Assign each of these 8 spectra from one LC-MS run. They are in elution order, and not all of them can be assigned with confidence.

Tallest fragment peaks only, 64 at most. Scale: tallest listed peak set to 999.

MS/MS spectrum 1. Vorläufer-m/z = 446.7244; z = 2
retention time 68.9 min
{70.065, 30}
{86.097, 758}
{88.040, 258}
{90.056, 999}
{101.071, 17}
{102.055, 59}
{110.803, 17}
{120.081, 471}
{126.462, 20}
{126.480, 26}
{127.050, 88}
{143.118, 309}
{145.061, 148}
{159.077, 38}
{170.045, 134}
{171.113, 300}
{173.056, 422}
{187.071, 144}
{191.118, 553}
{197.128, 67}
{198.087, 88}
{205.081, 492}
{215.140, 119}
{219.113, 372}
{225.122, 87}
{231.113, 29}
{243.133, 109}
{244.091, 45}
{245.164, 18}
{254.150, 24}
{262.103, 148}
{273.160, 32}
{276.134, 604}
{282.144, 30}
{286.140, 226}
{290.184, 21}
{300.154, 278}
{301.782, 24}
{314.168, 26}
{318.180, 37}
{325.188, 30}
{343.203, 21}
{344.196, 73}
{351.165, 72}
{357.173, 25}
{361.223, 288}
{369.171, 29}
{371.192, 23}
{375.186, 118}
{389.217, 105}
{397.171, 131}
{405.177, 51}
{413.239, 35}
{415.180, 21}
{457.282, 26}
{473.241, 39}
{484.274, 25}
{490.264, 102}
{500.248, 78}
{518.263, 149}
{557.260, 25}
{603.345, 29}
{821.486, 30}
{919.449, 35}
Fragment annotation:
ion	m/z
y1+	90.056
y2+	205.081
y3+	262.103
y4+	375.186
b2+	219.113
b3+	276.134
b4+	389.217
b5+	518.263
y2-H2O+	187.071
y3-H2O+	244.091
y4-H2O+	357.173
b5-H2O+	500.248
a2+	191.118
a4+	361.223
a5+	490.264
int. GI-CO	143.118
int. GD-CO	145.061
int. GI	171.113
int. GD	173.056
int. IE-CO	215.140
int. IE-H2O	225.122
int. IE	243.133
int. GIE-H2O	282.144
int. LGD	286.140
int. GIE	300.154
int. FGI	318.180
int. GIEL	413.239
int. ELGD	415.180
immonium L/I	86.097
immonium D	88.040
immonium E	102.055
immonium F	120.081
Likeliest peptide: AFGIELGDA [confident]
Calculated monoisotopic mass: 891.4338 Da

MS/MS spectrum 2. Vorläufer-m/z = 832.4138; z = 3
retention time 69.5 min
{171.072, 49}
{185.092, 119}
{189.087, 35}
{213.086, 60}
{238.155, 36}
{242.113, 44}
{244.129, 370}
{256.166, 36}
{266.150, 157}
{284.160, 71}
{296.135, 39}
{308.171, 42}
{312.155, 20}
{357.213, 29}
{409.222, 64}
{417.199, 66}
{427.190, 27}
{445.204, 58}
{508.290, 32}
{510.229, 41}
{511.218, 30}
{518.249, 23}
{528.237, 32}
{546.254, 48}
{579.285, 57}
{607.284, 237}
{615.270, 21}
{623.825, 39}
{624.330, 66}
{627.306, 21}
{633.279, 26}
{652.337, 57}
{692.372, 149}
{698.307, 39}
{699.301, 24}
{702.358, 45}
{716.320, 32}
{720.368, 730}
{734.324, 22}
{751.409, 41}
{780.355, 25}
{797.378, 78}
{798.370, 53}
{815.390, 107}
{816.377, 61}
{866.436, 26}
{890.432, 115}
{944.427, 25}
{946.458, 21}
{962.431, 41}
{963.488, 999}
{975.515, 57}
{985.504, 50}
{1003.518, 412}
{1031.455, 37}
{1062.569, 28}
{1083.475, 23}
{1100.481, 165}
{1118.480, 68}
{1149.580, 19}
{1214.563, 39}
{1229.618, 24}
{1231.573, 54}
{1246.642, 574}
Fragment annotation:
ion	m/z
y2+	244.129
y3+	357.213
y6+	652.337
y7+	751.409
y8+	866.436
y9+	963.488
y11+	1149.580
y12+	1246.642
y12++	623.825
b2+	189.087
b5+	445.204
b6+	546.254
b7+	633.279
b8+	734.324
y9-NH3+	946.458
y12-NH3+	1229.618
b3-H2O+	242.113
b5-H2O+	427.190
b6-H2O+	528.237
b7-H2O+	615.270
b8-H2O+	716.320
b9-H2O+	815.390
b9-NH3+	816.377
b10-H2O+	944.427
b11-H2O+	1031.455
b13-H2O+	1231.573
int. PS	185.092
int. PD	213.086
int. PSV-H2O	266.150
int. PSV	284.160
int. TGH	296.135
int. GHL	308.171
int. VPD	312.155
int. TGHL	409.222
int. STVE	417.199
int. PDVTGH	607.284
Likeliest peptide: STANATSTVESSLPSVPDVTGHLPQ [confident]
Calculated monoisotopic mass: 2494.2187 Da
Taxon: Sordaria macrospora

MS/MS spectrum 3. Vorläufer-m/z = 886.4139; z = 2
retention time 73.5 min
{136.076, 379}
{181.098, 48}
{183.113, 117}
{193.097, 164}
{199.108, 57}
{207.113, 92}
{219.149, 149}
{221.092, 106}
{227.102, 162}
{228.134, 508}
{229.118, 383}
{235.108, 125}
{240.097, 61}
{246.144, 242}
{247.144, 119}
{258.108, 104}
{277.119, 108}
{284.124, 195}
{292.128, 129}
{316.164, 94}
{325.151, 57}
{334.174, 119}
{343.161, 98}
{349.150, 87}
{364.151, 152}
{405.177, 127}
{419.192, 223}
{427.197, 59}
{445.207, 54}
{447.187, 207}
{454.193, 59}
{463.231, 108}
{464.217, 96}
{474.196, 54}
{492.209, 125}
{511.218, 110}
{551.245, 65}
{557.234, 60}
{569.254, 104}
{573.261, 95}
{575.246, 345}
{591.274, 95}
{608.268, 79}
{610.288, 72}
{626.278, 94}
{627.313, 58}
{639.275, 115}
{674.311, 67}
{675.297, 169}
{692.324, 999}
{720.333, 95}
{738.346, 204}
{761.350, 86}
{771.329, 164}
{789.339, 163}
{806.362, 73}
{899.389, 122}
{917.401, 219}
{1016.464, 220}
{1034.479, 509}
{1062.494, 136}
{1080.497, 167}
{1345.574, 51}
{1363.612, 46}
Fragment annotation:
ion	m/z
y2+	246.144
y6+	692.324
y10+	1034.479
b2+	247.144
b3+	334.174
b5+	610.288
b6+	738.346
b10+	1080.497
b13+	1363.612
y2-H2O+	228.134
y2-NH3+	229.118
y6-H2O+	674.311
y6-NH3+	675.297
y10-H2O+	1016.464
b3-H2O+	316.164
b4-H2O+	463.231
b6-H2O+	720.333
b10-H2O+	1062.494
a2+	219.149
int. TP-H2O	181.098
int. GY-CO	193.097
int. TP	199.108
int. FS-CO	207.113
int. GY	221.092
int. PE	227.102
int. FS	235.108
int. EQ-H2O	240.097
int. EQ	258.108
int. FE	277.119
int. PEG	284.124
int. YQ	292.128
int. PSGT	343.161
int. GYQ	349.150
int. SFE	364.151
int. FEQ	405.177
int. PEGY	447.187
int. SFEQ	492.209
int. FSFE	511.218
int. PSGTPE	569.254
int. PEGYQ	575.246
immonium Y	136.076
Likeliest peptide: VFSFEQPSGTPEGYQV [fairly confident]
Calculated monoisotopic mass: 1770.8101 Da
Taxon: Sordaria macrospora

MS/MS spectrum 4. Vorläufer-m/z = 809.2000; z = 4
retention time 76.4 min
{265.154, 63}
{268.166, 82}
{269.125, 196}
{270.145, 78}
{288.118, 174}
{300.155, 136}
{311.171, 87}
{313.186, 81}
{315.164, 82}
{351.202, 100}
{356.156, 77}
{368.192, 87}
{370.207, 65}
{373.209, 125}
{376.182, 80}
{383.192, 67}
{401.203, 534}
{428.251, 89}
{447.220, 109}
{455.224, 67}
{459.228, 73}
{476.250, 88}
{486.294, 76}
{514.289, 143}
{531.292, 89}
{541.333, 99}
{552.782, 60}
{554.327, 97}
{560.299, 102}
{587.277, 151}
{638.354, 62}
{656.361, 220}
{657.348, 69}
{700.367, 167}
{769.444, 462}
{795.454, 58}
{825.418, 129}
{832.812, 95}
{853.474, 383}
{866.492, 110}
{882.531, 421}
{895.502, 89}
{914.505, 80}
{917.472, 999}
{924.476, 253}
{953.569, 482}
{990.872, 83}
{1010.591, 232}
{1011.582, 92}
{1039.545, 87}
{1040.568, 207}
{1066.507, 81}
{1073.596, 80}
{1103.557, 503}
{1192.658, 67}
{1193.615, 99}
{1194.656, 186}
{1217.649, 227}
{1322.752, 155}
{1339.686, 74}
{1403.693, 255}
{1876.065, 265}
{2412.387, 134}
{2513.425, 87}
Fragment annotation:
ion	m/z
y2+	265.154
y4+	476.250
b3+	315.164
b4+	428.251
b5+	541.333
b6+	656.361
b7+	769.444
b8+	882.531
b9+	953.569
b10+	1010.591
b11++	554.327
b12+	1194.656
b13+	1322.752
b16++	795.454
b19+	1876.065
b25+	2412.387
b26+	2513.425
y4-NH3+	459.228
y9-H2O+	917.472
b6-H2O+	638.354
int. PVA	268.166
int. GPN	269.125
int. PAT	270.145
int. ADI	300.155
int. PNV	311.171
int. PSK	313.186
int. SGPN	356.156
int. GPNV	368.192
int. GPSK	370.207
int. GLTT	373.209
Likeliest peptide: KADILDILAGPSKPVAASKPATPGLTTSGPNVF [confident]
Calculated monoisotopic mass: 3232.7707 Da
Taxon: Sordaria macrospora

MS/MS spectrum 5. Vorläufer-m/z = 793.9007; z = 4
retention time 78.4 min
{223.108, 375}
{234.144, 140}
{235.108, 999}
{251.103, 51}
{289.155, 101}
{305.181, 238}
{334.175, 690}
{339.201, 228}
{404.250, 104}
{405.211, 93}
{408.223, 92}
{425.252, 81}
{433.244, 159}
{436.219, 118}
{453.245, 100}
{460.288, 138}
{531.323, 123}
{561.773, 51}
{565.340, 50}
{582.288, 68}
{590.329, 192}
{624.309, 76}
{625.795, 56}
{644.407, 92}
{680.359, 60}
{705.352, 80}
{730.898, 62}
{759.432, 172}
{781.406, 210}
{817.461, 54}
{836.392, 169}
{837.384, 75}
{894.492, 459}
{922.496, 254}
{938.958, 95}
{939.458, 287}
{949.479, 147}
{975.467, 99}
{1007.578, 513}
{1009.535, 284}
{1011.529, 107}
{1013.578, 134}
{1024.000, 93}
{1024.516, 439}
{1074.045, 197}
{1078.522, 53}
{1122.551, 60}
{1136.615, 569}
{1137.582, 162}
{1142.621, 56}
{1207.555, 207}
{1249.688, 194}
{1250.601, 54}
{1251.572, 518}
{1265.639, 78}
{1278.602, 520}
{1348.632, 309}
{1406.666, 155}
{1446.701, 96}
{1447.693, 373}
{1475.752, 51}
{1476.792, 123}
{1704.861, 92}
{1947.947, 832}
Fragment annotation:
ion	m/z
y4+	460.288
y5+	531.323
y6+	644.407
y7+	759.432
y8+	922.496
y9+	1009.535
y10+	1137.582
y11+	1265.639
b2+	251.103
y8-NH3++	453.245
y17-H2O++	949.479
a2+	223.108
Likeliest peptide: SYPPTAFLHGNADEPVPIQQSYDLAATLR as its M+1 isotope [fairly confident]
Calculated monoisotopic mass: 3170.5673 Da
Taxon: Sordaria macrospora

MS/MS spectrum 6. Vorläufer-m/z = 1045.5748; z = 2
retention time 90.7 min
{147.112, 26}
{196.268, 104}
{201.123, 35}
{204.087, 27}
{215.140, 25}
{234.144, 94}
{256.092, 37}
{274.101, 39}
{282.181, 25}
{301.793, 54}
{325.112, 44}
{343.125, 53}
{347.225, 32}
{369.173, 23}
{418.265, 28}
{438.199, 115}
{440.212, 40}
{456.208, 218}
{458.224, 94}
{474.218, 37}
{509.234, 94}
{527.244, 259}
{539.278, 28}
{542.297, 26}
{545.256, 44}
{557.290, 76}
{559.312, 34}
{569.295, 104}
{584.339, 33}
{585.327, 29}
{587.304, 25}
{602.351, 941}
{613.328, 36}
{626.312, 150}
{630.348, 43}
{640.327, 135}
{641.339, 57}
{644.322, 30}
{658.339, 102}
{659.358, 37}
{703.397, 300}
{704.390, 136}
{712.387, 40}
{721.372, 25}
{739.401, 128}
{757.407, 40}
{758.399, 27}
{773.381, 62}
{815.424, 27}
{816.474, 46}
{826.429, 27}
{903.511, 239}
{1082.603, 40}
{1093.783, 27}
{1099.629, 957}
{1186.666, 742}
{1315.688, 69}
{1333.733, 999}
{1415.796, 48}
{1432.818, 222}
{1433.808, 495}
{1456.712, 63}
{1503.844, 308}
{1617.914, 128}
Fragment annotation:
ion	m/z
y1+	147.112
y2+	234.144
y3+	347.225
y4+	418.265
y6+	602.351
y7+	703.397
y8+	816.474
y9+	903.511
y11+	1099.629
y12+	1186.666
y13+	1333.733
y15+	1503.844
b2+	201.123
b5+	474.218
b6+	587.304
b7+	658.339
b8+	757.407
y6-H2O+	584.339
y6-NH3+	585.327
y11-NH3+	1082.603
b5-H2O+	456.208
b6-H2O+	569.295
b7-H2O+	640.327
b8-H2O+	739.401
a6+	559.312
a7+	630.348
int. TL	215.140
int. N[Deamidated]GT-H2O	256.092
int. N[Deamidated]GT	274.101
Likeliest peptide: LSN[Deamidated]GTLAVFSPVSLTPSALSK [fairly confident]
Calculated monoisotopic mass: 2089.1307 Da
Taxon: Sordaria macrospora

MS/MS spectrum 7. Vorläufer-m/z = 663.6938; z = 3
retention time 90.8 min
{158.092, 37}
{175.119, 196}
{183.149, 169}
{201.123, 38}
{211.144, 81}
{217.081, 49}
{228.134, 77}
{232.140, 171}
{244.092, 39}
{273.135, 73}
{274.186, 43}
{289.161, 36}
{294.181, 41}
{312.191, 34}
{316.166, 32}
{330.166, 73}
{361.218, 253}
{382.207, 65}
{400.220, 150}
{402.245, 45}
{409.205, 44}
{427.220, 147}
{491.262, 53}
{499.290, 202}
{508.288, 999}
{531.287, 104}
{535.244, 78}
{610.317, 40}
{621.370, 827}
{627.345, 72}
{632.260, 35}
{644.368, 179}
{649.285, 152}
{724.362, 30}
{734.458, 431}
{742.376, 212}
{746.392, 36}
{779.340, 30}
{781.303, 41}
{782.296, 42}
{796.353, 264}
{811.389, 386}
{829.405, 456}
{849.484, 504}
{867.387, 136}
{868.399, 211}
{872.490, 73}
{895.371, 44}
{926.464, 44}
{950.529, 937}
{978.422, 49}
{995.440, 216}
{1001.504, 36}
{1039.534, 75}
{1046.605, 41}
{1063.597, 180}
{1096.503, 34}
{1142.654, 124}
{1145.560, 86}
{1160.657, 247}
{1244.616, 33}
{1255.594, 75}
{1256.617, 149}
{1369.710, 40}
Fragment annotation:
ion	m/z
y1+	175.119
y2+	274.186
y3+	361.218
y4+	508.288
y5+	621.370
y6+	734.458
y7+	849.484
y8+	950.529
y9+	1063.597
y10+	1160.657
b4+	400.220
b5+	499.290
b6+	627.345
b7+	742.376
b8+	829.405
b9+	926.464
b10+	1039.534
b12+	1255.594
y1-NH3+	158.092
y4-NH3+	491.262
y9-NH3+	1046.605
y10-H2O+	1142.654
b4-H2O+	382.207
b6-NH3+	610.317
b7-H2O+	724.362
b8-H2O+	811.389
int. PL-CO	183.149
int. PL	211.144
int. TD	217.081
int. VQ	228.134
int. QD	244.092
int. PLT-H2O	294.181
int. PLT	312.191
int. LTD	330.166
int. PLTD	427.220
Likeliest peptide: N[Deamidated]GKVVQDSPLTDLIFSVR [confident]
Calculated monoisotopic mass: 1988.0579 Da
Taxon: Sordaria macrospora

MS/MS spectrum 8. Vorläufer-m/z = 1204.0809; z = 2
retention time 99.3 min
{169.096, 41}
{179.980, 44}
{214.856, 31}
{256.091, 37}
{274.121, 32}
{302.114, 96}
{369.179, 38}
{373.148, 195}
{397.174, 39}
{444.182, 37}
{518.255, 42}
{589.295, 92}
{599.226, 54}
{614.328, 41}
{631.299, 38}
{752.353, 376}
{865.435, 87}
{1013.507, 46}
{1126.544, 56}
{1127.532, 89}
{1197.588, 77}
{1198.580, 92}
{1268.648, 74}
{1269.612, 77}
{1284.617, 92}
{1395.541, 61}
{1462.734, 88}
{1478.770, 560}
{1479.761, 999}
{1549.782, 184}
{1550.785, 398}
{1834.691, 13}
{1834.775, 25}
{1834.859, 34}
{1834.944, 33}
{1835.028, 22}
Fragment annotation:
ion	m/z
y4+	518.255
y5+	589.295
y6+	752.353
y7+	865.435
y9+	1127.532
y10+	1198.580
y11+	1269.612
y13+	1479.761
y14+	1550.785
y17+	1834.944
b2+	302.114
b3+	373.148
b4+	444.182
y13-NH3+	1462.734
a2+	274.121
int. AP	169.096
Likeliest peptide: DWAAENGLAPLAAN[Deamidated]FIYAQNEK [tentative]; else DWAAEN[Deamidated]GLAPLAANFIYAQNEK [doubtful]
Localization is not certain.
Taxon: Sordaria macrospora

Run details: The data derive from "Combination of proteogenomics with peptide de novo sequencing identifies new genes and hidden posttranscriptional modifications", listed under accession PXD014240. Species of origin: Sordaria macrospora. Experimental condition: strain: R19027 (wild type); genotype: wild type; genome: PRJNA391581; material: mycelium; time: 7 days; medium: BMM liquid medium; method: trypsin digestion, pH 8. Proteolysis: trypsin.